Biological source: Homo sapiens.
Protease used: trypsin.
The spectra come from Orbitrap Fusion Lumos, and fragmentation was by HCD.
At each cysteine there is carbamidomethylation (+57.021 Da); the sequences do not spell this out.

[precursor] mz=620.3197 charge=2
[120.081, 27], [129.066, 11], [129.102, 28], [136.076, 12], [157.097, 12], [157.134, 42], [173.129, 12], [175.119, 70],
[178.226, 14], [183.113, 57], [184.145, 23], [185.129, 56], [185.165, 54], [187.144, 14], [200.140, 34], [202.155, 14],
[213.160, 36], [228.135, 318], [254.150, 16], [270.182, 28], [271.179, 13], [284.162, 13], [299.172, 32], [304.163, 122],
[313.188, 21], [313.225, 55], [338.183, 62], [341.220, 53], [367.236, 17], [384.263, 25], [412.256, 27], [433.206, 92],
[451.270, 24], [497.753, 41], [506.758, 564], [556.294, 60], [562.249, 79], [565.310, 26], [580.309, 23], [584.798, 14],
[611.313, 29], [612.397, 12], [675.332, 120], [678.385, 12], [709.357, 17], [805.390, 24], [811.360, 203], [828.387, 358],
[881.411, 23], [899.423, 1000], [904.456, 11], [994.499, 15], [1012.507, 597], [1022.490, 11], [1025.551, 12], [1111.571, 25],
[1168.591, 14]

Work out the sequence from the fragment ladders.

The precursor, m/z 620.3197 with charge state 2+, has neutral mass 1238.625 Da.

y ions: C-terminus first, starting mass water plus a proton (19.018):
y1 175.119: +156.101 = R
y2 304.163: +129.044 = E
y3 433.206: +129.043 = E
y4 562.249: +129.043 = E
y5 675.332: +113.083 = L/I
y6 828.387: +153.055 = H(+15.99)
y7 899.423: +71.036 = A
y8 1012.507: +113.084 = L/I
y9 1111.571: +99.064 = V
y10 1168.591: +57.020 = G
Delta mass, final y ion to intact peptide (MH+): 71.04 = A

b series | from N-terminus | start H+ (1.007):
b(n) 129.066: +128.059 = a gap, perhaps Q, or A + G
b(n) 228.135: +99.069 = V
b(n) 341.220: +113.085 = L/I
b(n) 412.256: +71.036 = A
b(n) 565.310: +153.054 = H(+15.99)

The matching sequence is AGVLAH[Oxidation]LEEER, which has a calculated mass of 1238.626 Da. Telling L from I takes more than these masses.

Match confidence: probable, 90%
Fragment assignments: 129.066 (b2); 129.102 (GV-CO internal); 157.097 (GV internal); 157.134 (LA-CO internal); 175.119 (y1); 185.129 (LA internal); 185.165 (VL-CO internal); 200.140 (a3); 213.160 (VL internal); 228.135 (b3); 270.182 (GVL internal); 304.163 (y2); 313.225 (a4); 338.183 (LAH[Oxidation] internal); 341.220 (b4); 384.263 (a5); 412.256 (b5); 433.206 (y3); 451.270 (LAH[Oxidation]L internal); 497.753 (y8-H2O 2+); 506.758 (y8 2+); 556.294 (y9 2+); 562.249 (y4); 565.310 (b6); 584.798 (y10 2+); 611.313 (precursor-H2O 2+); 675.332 (y5); 811.360 (y6-NH3); 828.387 (y6); 881.411 (y7-H2O); 899.423 (y7); 994.499 (y8-H2O); 1012.507 (y8); 1111.571 (y9); 1168.591 (y10)